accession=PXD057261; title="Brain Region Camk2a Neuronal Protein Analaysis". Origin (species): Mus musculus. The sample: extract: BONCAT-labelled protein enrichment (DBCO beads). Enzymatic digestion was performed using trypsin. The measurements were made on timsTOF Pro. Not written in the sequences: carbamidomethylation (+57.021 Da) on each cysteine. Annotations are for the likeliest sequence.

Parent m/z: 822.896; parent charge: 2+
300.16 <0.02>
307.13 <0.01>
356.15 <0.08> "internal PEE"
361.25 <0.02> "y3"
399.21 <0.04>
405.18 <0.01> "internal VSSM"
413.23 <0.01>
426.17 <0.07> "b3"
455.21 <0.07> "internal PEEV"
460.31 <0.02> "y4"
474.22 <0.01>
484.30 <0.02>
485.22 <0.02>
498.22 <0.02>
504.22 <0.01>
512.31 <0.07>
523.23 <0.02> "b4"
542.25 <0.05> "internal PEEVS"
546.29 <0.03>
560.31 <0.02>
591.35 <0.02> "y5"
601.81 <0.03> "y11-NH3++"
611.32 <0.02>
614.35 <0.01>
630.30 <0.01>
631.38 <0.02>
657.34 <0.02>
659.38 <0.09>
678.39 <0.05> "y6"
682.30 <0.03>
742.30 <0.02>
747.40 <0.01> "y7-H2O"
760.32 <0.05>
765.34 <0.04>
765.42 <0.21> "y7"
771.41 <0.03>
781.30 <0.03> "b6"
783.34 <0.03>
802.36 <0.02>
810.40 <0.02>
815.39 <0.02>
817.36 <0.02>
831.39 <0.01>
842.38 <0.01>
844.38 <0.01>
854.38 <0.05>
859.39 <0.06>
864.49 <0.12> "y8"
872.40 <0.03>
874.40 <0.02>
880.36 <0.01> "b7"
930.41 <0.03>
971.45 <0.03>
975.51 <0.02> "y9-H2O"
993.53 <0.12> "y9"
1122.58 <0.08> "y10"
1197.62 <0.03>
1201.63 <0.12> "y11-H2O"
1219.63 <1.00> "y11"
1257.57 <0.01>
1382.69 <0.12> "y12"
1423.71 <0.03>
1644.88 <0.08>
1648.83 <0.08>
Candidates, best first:
1) [Formyl]-SFYPEEVSSMVLTK (85%)
2) none of these (15%)
Monoisotopic mass: 1643.7753 Da
Bond coverage: 10 of 13
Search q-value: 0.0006
From protein: Heat shock cognate 71 kDa protein (Hspa8, P63017)
Location: 113-126
Measured neutral mass: 1643.777 Da
Stretches of unproven order: S1-F2, L12-K14